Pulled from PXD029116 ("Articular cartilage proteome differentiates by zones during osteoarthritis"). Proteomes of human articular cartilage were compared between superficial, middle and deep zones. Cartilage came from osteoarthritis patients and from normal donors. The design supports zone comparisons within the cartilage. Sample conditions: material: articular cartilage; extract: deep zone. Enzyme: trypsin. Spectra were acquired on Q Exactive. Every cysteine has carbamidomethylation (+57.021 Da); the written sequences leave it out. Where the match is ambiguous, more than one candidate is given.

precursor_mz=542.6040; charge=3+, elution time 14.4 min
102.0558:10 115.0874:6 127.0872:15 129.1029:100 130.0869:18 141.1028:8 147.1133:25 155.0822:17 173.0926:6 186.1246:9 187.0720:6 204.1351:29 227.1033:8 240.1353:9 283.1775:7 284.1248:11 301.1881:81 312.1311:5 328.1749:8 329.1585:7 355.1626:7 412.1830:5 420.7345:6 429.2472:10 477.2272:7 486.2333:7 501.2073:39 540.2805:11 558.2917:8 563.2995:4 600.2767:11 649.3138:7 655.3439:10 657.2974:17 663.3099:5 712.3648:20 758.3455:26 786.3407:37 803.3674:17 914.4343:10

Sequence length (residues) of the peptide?
Length: 17 residues.

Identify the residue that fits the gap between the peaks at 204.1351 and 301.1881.
That is a gap of 97.0530, so it matches proline (P) (residue mass 97.0528).

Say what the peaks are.
102.06 = immonium E | 127.09 = internal GP-CO | 129.10 = y1-H2O | 130.09 = y1-NH3 | 147.11 = y1 | 155.08 = internal GP | 186.12 = y2-H2O | 187.07 = internal GE | 204.14 = y2 | 227.10 = internal PE | 283.18 = y3-H2O | 284.12 = internal GPE | 301.19 = y3 | 312.13 = b3-NH3 | 328.17 = y7^2 | 329.16 = b3 | 355.16 = internal PEGA | 420.73 = y9^2 | 429.25 = y5 | 477.23 = b10-H2O^2 | 486.23 = b10^2 | 501.21 = b5 | 540.28 = y6-H2O | 558.29 = y6 | 563.30 = y12^2 | 600.28 = b6 | 655.34 = y7 | 657.30 = b7 | 663.31 = b14^2 | 712.36 = y8 | 758.35 = a8 | 786.34 = b8 | 914.43 = b9

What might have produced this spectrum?
1. GDRGDVGEKGPEGAPGK	confident